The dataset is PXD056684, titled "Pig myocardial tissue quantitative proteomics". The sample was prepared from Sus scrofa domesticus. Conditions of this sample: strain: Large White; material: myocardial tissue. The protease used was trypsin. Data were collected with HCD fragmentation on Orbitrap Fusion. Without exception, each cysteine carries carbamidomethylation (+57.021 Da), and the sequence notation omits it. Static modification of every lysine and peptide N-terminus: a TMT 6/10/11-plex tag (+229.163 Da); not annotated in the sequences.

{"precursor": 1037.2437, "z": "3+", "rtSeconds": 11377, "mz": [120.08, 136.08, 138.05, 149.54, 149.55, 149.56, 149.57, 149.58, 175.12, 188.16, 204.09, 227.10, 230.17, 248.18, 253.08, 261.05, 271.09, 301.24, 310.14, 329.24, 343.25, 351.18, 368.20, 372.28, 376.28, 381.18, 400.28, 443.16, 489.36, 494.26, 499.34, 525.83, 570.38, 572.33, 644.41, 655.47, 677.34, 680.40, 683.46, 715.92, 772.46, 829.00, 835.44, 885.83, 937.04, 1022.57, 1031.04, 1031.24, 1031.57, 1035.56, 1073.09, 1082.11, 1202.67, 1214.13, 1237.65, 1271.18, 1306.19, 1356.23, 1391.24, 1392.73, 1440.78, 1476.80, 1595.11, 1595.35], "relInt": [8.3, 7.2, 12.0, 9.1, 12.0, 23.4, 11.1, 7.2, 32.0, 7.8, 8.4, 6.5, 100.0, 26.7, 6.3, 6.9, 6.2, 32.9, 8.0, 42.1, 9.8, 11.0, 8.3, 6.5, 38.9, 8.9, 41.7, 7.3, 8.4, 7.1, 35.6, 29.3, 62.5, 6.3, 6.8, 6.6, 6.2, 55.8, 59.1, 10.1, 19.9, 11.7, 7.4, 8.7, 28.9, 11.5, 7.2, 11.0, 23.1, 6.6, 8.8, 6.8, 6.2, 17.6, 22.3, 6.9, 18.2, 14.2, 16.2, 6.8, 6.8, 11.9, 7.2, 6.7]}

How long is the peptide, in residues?
27 residues.

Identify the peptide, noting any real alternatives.
VAVAIPNRPPDAILTDTTSLNQAALYR (prob. 99%)

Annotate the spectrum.
175.12 y1+ | 835.44 y7+ | 1035.56 y9+ | 1237.65 y11+ | 1214.13 y22++ | 1306.19 y24++ | 1391.24 y26++ | 329.24 b1+ | 400.28 b2+ | 499.34 b3+ | 570.38 b4+ | 683.46 b5+ | 525.83 b8++ | 680.40 b11++ | 715.92 b12++ | 772.46 b13++ | 829.00 b14++ | 937.04 b16++ | 1073.09 b19-NH3++ | 301.24 a1+ | 372.28 a2+ | 655.47 a5+ | 1031.24 prec-H2O+++ | 1031.57 prec-NH3+++ | 310.14 PPD internal | 368.20 PNR internal | 381.18 PPDA internal | 494.26 PPDAI internal | 677.34 PNRPPD internal | 136.08 imm. Y | 230.17 tag ion

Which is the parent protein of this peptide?
Peroxisomal multifunctional enzyme type 2 (HSD17B4, A0A4X1UAJ1), residues 481 to 507; number of other genes with the same peptide: 11.

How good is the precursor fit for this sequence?
The calculated m/z is 1037.2451, so the error is -1.3 ppm.